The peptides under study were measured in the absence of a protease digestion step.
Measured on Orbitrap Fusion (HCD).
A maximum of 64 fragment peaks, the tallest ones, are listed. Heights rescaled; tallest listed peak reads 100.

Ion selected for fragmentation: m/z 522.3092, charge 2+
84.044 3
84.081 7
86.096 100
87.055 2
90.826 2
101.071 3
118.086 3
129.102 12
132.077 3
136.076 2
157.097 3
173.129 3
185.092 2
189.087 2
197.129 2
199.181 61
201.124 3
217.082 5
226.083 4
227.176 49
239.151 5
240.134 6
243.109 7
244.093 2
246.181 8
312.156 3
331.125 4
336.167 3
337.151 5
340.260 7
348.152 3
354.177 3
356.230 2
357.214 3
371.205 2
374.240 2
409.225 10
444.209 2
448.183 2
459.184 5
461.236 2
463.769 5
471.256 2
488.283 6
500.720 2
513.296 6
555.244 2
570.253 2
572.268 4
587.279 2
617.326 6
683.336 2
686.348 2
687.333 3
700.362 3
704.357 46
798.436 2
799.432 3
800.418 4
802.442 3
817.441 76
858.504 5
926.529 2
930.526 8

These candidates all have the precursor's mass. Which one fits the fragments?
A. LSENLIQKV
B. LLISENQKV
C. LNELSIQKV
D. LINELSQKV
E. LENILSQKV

LLISENQKV, listed as B.

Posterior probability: 0.99
Peak annotations: 84.044 is E-H2O immonium, 84.081 is K-NH3 immonium, 86.096 is L/I immonium, 87.055 is N immonium, 101.071 is Q immonium, 118.086 is y1, 173.129 is int IS-CO, 189.087 is int SE-CO, 199.181 is a2, 201.124 is int IS, 217.082 is int SE, 226.083 is int EN-H2O, 227.176 is b2, 243.109 is int NQ, 244.093 is int EN, 246.181 is y2, 331.125 is int SEN, 340.260 is b3, 356.230 is y3-H2O, 357.214 is y3-NH3, 371.205 is int NQK, 374.240 is y3, 409.225 is y7²⁺, 444.209 is int ISEN, 459.184 is int SENQ, 463.769 is b8²⁺, 471.256 is y4-NH3, 488.283 is y4, 617.326 is y5, 686.348 is y6-H2O, 687.333 is y6-NH3, 704.357 is y6, 798.436 is b7, 799.432 is y7-H2O, 800.418 is y7-NH3, 817.441 is y7, 926.529 is b8, 930.526 is y8